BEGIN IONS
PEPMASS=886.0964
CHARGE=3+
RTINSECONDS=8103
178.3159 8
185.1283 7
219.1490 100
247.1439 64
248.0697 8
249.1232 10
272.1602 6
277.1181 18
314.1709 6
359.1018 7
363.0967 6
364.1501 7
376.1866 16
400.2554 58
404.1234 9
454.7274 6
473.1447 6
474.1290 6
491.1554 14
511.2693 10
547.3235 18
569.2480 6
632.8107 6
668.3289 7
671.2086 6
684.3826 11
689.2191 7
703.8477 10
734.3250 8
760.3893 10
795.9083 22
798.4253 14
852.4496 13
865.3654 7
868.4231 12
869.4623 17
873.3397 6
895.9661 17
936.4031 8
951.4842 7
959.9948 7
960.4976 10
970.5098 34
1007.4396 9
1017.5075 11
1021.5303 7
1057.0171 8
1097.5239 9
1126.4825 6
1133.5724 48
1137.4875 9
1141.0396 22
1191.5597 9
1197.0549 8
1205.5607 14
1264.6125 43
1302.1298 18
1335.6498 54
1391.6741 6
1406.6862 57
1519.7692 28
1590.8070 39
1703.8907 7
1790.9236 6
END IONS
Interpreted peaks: y4 (400.26); y5 (547.32); y6 (684.38); y7 (798.43); y8 (869.46); y9 (970.51); y10 (1133.57); y11 (1264.61); y11++ (632.81); y12 (1335.65); y12++ (668.33); y13 (1406.69); y13++ (703.85); y14 (1519.77); y14++ (760.39); y15 (1590.81); y15++ (795.91); y16 (1703.89); y16++ (852.45); y17 (1790.92); y17++ (895.97); y18++ (959.99); y19++ (1017.51); y20++ (1097.52); y21++ (1141.04); y22++ (1205.56); b2 (247.14); b3 (376.19); b10 (1137.49); y18-NH3++ (951.48); a2 (219.15); int(IA) (185.13); int(SC[Carbamidomethyl]) (248.07); int(FE-CO) (249.12); int(SIA) (272.16); int(FE) (277.12); int(SC[Carbamidomethyl]D) (363.10); int(FES) (364.15); int(C[Carbamidomethyl]DQ) (404.12); int(SC[Carbamidomethyl]DQ) (491.16); y18++ isotope (960.50)
Peptide: VFESC[Carbamidomethyl]DQSIALAAMYTANHFPGVK
Estimated confidence: very likely, 90%
Lower-ranked matches: none
Modified residues: carbamidomethylation on C5
Neutral mass: 2655.267 Da
Residues whose order the peaks leave open: V1-F2, P21-K24

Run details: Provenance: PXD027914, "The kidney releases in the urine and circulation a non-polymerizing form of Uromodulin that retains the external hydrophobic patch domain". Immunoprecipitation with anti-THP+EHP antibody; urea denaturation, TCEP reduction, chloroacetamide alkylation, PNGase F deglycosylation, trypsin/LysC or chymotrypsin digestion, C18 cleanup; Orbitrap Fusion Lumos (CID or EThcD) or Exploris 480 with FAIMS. The proteins were cleaved with trypsin. Which fragmentation method? HCD.